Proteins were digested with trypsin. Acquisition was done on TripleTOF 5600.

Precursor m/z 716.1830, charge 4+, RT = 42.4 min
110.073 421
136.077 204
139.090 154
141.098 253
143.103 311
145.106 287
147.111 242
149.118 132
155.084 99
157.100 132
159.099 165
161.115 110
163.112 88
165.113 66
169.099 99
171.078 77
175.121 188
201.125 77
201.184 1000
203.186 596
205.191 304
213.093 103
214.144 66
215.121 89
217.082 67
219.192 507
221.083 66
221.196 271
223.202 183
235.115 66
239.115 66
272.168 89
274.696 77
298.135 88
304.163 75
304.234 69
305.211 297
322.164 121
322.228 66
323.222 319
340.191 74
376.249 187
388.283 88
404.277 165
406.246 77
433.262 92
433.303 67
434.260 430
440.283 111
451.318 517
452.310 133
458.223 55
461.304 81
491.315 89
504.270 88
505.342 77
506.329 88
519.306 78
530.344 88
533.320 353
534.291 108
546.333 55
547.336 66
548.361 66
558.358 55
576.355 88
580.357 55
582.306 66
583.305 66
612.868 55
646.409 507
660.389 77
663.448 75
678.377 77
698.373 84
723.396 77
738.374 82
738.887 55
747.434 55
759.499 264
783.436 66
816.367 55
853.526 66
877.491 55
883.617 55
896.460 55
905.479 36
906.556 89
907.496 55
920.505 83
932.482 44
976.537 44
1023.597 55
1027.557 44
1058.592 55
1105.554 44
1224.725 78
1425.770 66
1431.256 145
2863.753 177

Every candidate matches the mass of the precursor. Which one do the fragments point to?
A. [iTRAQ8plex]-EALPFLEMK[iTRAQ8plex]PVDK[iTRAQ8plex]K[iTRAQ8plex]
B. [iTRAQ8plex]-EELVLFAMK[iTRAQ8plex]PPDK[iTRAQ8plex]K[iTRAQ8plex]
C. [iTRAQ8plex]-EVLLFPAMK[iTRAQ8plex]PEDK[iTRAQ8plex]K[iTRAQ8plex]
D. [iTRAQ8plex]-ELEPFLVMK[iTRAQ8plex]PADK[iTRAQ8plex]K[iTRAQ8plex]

Candidate C, [iTRAQ8plex]-EVLLFPAMK[iTRAQ8plex]PEDK[iTRAQ8plex]K[iTRAQ8plex].

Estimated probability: 99%
Fragment assignments:
* 305.211 = cleaved tag
* 434.260 = b1
* 451.318 = y1
* 491.315 = y3-NH3++
* 533.320 = b2
* 612.868 = y5++
* 646.409 = b3
* 759.499 = b4
* 883.617 = y2
* 906.556 = b5
* 1224.725 = y5